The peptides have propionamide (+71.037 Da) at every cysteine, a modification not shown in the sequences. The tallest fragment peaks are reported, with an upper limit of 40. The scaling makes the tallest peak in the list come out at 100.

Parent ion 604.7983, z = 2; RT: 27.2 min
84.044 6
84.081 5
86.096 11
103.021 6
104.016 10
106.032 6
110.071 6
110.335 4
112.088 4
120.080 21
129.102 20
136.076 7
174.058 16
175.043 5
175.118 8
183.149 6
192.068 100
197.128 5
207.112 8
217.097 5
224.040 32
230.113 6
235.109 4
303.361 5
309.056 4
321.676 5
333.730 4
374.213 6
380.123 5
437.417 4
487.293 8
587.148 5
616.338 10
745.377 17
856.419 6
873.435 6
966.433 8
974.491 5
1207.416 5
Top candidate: FSTQEELQAR
Probability: 99%
Molecular formula: C51H81N15O19
Precursor mass error: -1.0 ppm
Explained intensity: 31%
Cleavages seen: 7 of 9
Source protein: Pro-neuregulin-1, membrane-bound isoform (Nrg1, Q6DR98)
Protein's organism: Mus musculus
Stretches of unproven order: F1-S2, Q8-A9
Peak assignments: 120.080 (Imm-F), 745.377 (y6), 86.096 (Imm-L/I), 616.338 (y5), 207.112 (a2), 175.118 (y1), 487.293 (y4), 374.213 (y3), 873.435 (y7), 84.044 (Imm-E-H2O), 856.419 (y7-NH3), 217.097 (b2-H2O), 974.491 (y8), 235.109 (b2), 112.088 (Imm-R-NH3)

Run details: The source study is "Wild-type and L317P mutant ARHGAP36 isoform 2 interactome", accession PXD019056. Organism(s): Mus musculus. Sample details: strain: NIH-3T3; material: fibroblast cells; treatment: retroviral transduction of ARHGAP36-LAP; time: 24 hours after transduction; medium: DMEM with 10% calf serum; extract: LAP tandem affinity purification (anti-GFP and S-protein beads), on-bead digest. Enzyme used for proteolysis: trypsin.